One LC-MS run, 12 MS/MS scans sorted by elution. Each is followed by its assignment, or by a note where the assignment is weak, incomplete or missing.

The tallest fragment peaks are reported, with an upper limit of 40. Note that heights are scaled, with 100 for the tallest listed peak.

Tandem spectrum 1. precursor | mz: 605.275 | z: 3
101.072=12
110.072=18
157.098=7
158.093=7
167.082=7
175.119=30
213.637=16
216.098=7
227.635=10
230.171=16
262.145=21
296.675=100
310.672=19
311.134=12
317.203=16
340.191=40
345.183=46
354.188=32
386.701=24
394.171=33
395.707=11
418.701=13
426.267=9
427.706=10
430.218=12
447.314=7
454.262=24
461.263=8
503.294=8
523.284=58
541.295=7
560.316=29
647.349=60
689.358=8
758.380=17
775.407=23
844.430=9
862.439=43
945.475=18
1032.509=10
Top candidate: [TMT6plex]-SHS[Phospho]PSM[Oxidation]SQSGSQLR, probability 0.98
Annotation:
immonium Q 101.072
immonium H 110.072
y1-NH3 158.093
y1 175.119
int(SQ) 216.098
b2²⁺ 227.635
intact tag 230.171
b3-H3PO4²⁺ 262.145
b4-H3PO4²⁺ 310.672
b3²⁺ 311.134
b1 317.203
b5-H3PO4²⁺ 354.188
b5-H2O²⁺ 394.171
a2 426.267
b6-H3PO4²⁺ 427.706
b2 454.262
y4 503.294
b3-H3PO4 523.284
y5 560.316
y6 647.349
y7-NH3 758.380
y7 775.407
y8-H2O 844.430
y8 862.439
y9-CH4SO 945.475
y10-CH4SO 1032.509

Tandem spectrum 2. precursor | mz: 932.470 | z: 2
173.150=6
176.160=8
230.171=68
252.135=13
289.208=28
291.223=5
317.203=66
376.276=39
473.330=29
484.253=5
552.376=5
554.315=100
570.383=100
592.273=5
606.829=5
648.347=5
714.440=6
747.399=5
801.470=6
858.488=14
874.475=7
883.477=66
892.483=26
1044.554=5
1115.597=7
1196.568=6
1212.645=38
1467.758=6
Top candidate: [TMT6plex]-SPGT[Phospho]PAGEGSGSPPK[TMT6plex], probability 0.98
Annotation:
intact tag 230.171
a1 289.208
b1 317.203
y1 376.276
y2 473.330
y3-H2O 552.376
b4-H3PO4 554.315
y3 570.383
y11²⁺ 606.829
y12-H3PO4²⁺ 648.347
y5 714.440
y6 801.470
y7 858.488
parent-H3PO4²⁺ 883.477
y9 1044.554
y10 1115.597
b12-H3PO4 1196.568
y11 1212.645

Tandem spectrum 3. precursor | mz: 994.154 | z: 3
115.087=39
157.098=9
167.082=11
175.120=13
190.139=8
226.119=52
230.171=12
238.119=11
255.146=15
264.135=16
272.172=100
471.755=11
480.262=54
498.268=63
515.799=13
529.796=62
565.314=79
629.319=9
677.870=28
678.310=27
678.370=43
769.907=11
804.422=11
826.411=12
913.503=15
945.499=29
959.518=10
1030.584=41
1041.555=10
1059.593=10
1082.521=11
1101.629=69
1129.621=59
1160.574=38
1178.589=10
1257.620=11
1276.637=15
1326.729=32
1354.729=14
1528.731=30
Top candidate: [TMT6plex]-RSPASSGSVAPQPSSPPS[Phospho]PAQAEPEPR, probability 0.60 or [TMT6plex]-RSPASSGSVAPQPSS[Phospho]PPSPAQAEPEPR, probability 0.30
Annotation (first sequence):
y1 175.120
int(PQ) 226.119
intact tag 230.171
y2-NH3 255.146
y2 272.172
b8²⁺ 480.262
y4 498.268
b9²⁺ 529.796
b10²⁺ 565.314
y12-H3PO4²⁺ 629.319
b12²⁺ 677.870
y12²⁺ 678.310
b12²⁺+i 678.370
b14²⁺ 769.907
b15-H2O²⁺ 804.422
y7 826.411
b8 959.518
b9-NH3 1041.555
a10 1101.629
b10 1129.621
y11-H3PO4 1160.574
y12-H3PO4 1257.620
b12 1354.729
y15-H3PO4 1528.731

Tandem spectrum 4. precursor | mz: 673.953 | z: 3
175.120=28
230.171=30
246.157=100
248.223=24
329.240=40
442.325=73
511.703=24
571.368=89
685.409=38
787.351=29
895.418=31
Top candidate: [TMT6plex]-VIENTDGS[Phospho]EEEM[Oxidation]DAR, probability 0.60 or [TMT6plex]-VIENT[Phospho]DGSEEEM[Oxidation]DAR, probability 0.25
Annotation (first sequence):
y1 175.120
intact tag 230.171
y2 246.157
b1 329.240
b2 442.325
b3 571.368
b4 685.409

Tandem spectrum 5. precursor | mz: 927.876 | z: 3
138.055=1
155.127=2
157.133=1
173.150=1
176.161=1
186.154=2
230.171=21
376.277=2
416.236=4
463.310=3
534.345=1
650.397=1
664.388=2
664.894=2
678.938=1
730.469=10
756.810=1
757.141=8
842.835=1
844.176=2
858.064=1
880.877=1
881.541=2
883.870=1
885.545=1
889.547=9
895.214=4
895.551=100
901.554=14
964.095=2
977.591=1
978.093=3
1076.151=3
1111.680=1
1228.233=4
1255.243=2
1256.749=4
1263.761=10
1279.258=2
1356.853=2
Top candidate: [TMT6plex]-ADSRES[Phospho]LK[TMT6plex]PATK[TMT6plex]PVASK[TMT6plex], probability 0.55 or [TMT6plex]-ADS[Phospho]RESLK[TMT6plex]PATK[TMT6plex]PVASK[TMT6plex], probability 0.35
Annotation (first sequence):
intact tag 230.171
y1 376.277
b2 416.236
y2 463.310
y3 534.345
b8-H3PO4²⁺ 664.388
b8-H3PO4²⁺+i 664.894
y9²⁺ 678.938
y5 730.469
parent-H3PO4³⁺ 895.214
b12-H3PO4²⁺ 977.591

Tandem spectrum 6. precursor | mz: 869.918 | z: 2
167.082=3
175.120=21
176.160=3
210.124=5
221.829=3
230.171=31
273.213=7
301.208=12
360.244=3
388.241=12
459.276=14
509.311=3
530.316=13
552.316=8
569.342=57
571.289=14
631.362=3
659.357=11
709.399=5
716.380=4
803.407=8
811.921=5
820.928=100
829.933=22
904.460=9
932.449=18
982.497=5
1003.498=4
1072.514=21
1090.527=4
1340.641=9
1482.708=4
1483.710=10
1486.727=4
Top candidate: [TMT6plex]-ASAAEGSEAS[Phospho]PPSLR, probability 0.99
Annotation:
y1 175.120
intact tag 230.171
a1 273.213
b1 301.208
a2 360.244
b2 388.241
b3 459.276
b4 530.316
y5-NH3 552.316
y5 569.342
a5 631.362
b5 659.357
y7-H3PO4 709.399
b6 716.380
b7 803.407
parent-H3PO4²⁺ 820.928
a8 904.460
b8 932.449
y10-H3PO4 982.497
b9 1003.498
b10-H3PO4 1072.514
y14-H3PO4 1340.641

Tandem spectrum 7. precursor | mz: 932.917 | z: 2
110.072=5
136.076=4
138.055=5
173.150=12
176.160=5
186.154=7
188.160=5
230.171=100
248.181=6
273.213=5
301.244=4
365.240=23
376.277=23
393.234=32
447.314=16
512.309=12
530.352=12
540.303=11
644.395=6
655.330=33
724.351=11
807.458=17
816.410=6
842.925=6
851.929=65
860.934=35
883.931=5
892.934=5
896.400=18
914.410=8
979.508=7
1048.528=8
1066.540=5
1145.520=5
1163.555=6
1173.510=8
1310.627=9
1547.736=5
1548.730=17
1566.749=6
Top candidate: [TMT6plex]-YFDS[Phospho]GDYNM[Oxidation]AK[TMT6plex], probability 0.95 or [TMT6plex]-YFDSGDY[Phospho]NM[Oxidation]AK[TMT6plex], probability 0.05
Annotation (first sequence):
immonium Y 136.076
intact tag 230.171
a1 365.240
y1 376.277
b1 393.234
y2 447.314
a2 512.309
y3-CH4SO 530.352
b2 540.303
y4-CH4SO 644.395
b3 655.330
b4-H3PO4 724.351
y5-CH4SO 807.458
parent-H3PO4²⁺ 883.931
b6-H3PO4 896.400
y7-CH4SO 979.508
b8-H3PO4 1173.510

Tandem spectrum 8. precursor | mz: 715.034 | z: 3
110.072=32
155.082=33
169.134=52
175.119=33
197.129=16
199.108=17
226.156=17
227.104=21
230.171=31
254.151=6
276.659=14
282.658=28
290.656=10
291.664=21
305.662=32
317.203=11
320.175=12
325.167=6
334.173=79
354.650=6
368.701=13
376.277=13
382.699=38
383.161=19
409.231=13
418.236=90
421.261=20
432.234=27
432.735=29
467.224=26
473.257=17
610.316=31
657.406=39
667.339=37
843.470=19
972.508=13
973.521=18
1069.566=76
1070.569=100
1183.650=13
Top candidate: [TMT6plex]-SS[Phospho]SHGPVLPEADQQILR, probability 0.55 or [TMT6plex]-SSS[Phospho]HGPVLPEADQQILR, probability 0.40
Annotation (first sequence):
immonium H 110.072
int(GP) 155.082
int(PV-CO) 169.134
y1 175.119
int(PV) 197.129
int(PE-CO) 199.108
int(PE) 227.104
intact tag 230.171
int(GPV) 254.151
b4-H3PO4²⁺ 305.662
b1 317.203
b5-H3PO4²⁺ 334.173
b4²⁺ 354.650
b6-H3PO4²⁺ 382.699
b5²⁺ 383.161
b7-H3PO4²⁺ 432.234
b7-H3PO4²⁺+i 432.735
b3-H3PO4 473.257
b4-H3PO4 610.316
y5 657.406
b5-H3PO4 667.339
y7 843.470
y8 972.508
y9 1069.566
y9+i 1070.569

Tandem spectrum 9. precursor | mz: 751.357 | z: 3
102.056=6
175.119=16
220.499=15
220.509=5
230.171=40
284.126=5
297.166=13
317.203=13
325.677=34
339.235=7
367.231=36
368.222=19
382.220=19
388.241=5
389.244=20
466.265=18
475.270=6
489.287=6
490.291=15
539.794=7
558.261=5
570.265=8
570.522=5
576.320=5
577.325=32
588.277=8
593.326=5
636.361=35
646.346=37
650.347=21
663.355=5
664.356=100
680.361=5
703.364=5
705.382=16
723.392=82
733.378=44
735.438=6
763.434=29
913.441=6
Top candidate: [TMT6plex]-HPEGIVSEVEM[Oxidation]LS[Phospho]SQER, probability 0.50 or [TMT6plex]-HPEGIVSEVEM[Oxidation]LSS[Phospho]QER, probability 0.45
Annotation (first sequence):
immonium E 102.056
y1 175.119
intact tag 230.171
int(PEG) 284.126
b3²⁺ 297.166
b4²⁺ 325.677
a1 339.235
b1 367.231
b5²⁺ 382.220
b7-H2O²⁺ 466.265
b7²⁺ 475.270
b8²⁺ 539.794
y5-H3PO4 588.277
b3 593.326
b4 650.347
a5 735.438
b5 763.434

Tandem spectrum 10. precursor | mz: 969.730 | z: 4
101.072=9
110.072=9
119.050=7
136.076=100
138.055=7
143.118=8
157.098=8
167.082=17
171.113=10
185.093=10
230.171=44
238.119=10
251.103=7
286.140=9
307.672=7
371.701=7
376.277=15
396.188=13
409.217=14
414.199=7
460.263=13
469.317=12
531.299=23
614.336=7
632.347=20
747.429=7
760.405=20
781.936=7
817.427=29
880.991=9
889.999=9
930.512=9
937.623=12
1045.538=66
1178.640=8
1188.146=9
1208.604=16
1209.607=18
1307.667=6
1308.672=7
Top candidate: [TMT6plex]-TEATQGLDYVPS[Phospho]AGTIS[Phospho]PTSSLEEDK[TMT6plex]GFK[TMT6plex], probability 0.20 or [TMT6plex]-TEATQGLDYVPSAGTIS[Phospho]PTS[Phospho]SLEEDK[TMT6plex]GFK[TMT6plex], probability 0.15 or [TMT6plex]-TEATQGLDYVPSAGTIS[Phospho]PTSS[Phospho]LEEDK[TMT6plex]GFK[TMT6plex], probability 0.10 or [TMT6plex]-TEATQGLDYVPSAGT[Phospho]IS[Phospho]PTSSLEEDK[TMT6plex]GFK[TMT6plex], probability 0.10 or something else, probability 0.45
Annotation (first sequence):
immonium Q 101.072
immonium Y 136.076
int(GL-CO) 143.118
int(GL) 171.113
intact tag 230.171
int(GLD) 286.140
y1 376.277
int(QGLD) 414.199
b2 460.263
y4²⁺ 469.317
b3 531.299
b4-H2O 614.336
b4 632.347
b5 760.405
b6 817.427
b7 930.512
y4 937.623
b8 1045.538
b9 1208.604
b9+i 1209.607
b10 1307.667
b10+i 1308.672

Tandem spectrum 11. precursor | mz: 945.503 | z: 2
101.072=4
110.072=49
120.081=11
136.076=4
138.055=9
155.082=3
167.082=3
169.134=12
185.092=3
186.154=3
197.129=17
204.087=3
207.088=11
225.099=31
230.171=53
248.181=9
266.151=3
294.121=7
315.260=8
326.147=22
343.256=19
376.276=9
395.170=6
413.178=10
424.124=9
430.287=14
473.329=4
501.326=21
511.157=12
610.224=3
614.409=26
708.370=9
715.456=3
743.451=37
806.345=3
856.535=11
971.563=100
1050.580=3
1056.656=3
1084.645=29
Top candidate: [TMT6plex]-LSAIEIDIPVVSHS[Phospho]T, probability 0.85 or [TMT6plex]-LSAIEIDIPVVSHST[Phospho], probability 0.10
Annotation (first sequence):
immonium H 110.072
int(PV-CO) 169.134
int(PV) 197.129
int(SH-H2O) 207.088
int(SH) 225.099
intact tag 230.171
a1 315.260
y3-H3PO4 326.147
b1 343.256
y4-H3PO4 413.178
y3 424.124
b2 430.287
a3 473.329
b3 501.326
y4 511.157
y5 610.224
b4 614.409
y7-H3PO4 708.370
a5 715.456
b5 743.451
y7 806.345
b6 856.535
b7 971.563
a8 1056.656
b8 1084.645

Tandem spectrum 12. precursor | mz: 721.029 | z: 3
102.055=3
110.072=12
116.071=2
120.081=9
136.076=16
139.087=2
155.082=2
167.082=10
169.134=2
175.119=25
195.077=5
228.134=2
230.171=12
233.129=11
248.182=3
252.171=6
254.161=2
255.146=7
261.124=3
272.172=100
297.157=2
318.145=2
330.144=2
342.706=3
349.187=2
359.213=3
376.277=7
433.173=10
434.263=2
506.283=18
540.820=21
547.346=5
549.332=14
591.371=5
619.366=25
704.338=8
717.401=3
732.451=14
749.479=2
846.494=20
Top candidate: [TMT6plex]-EFILNIS[Phospho]PYAPYGDPR, probability 0.70 or [TMT6plex]-EFILNISPY[Phospho]APYGDPR, probability 0.30
Annotation (first sequence):
immonium E 102.055
immonium F 120.081
immonium Y 136.076
y1 175.119
int(LN) 228.134
intact tag 230.171
int(PY-CO) 233.129
y2-H2O 254.161
y2-NH3 255.146
int(PY) 261.124
y2 272.172
int(PYG) 318.145
b1 359.213
int(PYGD) 433.173
b2 506.283
a3 591.371
b3 619.366
y6 704.338
b4 732.451
b5 846.494

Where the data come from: The sample was taken from Mus musculus. Conditions of this sample: method: TMT labelled, phosphopeptide enrichment, LC-MS/MS. Protease for the digest: trypsin. Fragmentation technique: HCD.